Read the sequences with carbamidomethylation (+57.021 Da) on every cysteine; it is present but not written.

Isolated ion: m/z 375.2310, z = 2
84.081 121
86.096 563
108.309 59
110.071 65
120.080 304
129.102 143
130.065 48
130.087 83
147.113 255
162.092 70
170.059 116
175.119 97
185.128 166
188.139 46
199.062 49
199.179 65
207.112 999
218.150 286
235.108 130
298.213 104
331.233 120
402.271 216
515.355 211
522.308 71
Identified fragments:
ion	m/z
y1+	147.11
y2+	218.15
y3+	331.23
y4+	402.27
y5+	515.36
b2+	235.11
y1-H2O+	129.10
y1-NH3+	130.09
a2+	207.11
internal-IA	185.13
internal-IAL	298.21
imm(K-NH3)	84.08
imm(L/I)	86.10
imm(F)	120.08
Candidate sequences: {"SFIALAK": "near certain"}
Chemical formula: C36H60N8O9 | Monoisotopic mass: 748.4483 Da | Bond coverage: 5 of 6 | Taxon: Cupriavidus metallidurans | Observed mass: 748.447 Da | Order not fixed by the main ion series: S1-F2

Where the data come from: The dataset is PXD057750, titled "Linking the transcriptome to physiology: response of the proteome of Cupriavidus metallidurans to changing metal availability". Organism: Cupriavidus metallidurans CH34. Conditions of this sample: medium: Tris-buffered mineral salt medium with sodium gluconate. Digestion enzyme: trypsin. The spectra come from Orbitrap Exploris 480, and fragmentation was by HCD.